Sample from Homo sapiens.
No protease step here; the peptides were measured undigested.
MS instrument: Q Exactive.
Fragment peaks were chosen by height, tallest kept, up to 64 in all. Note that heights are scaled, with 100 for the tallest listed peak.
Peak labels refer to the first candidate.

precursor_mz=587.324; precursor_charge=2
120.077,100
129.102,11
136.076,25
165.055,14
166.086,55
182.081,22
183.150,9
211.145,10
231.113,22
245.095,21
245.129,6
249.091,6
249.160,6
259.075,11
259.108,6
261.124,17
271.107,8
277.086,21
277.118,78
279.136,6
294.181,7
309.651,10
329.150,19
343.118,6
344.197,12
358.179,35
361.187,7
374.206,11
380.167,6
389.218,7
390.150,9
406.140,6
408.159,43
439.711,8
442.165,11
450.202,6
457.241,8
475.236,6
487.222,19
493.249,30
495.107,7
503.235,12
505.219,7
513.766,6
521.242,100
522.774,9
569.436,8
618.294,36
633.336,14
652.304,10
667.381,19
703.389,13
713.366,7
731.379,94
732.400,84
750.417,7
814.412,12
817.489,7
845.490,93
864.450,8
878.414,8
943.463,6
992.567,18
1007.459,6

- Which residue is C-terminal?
  Tyrosine [Y].

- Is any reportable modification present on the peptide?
  Nope.

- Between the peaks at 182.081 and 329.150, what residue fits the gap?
  Subtraction gives 147.069, which matches the residue mass of phenylalanine (F) (147.068).

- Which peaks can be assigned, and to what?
  y1 +Y (182.081) | y2 +F (329.150) | b3 +KPY (389.218) | b5 +PF (633.336) | b7 +VL (845.490) | b8 +F (992.567) | internal-PFV (344.197) | internal-PYP (358.179) | imm. Y (136.076)

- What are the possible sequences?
  * KPYPFVLFY	99%

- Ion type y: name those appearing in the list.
  y1 and y2.

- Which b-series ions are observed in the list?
  b3, b5, b7 and b8.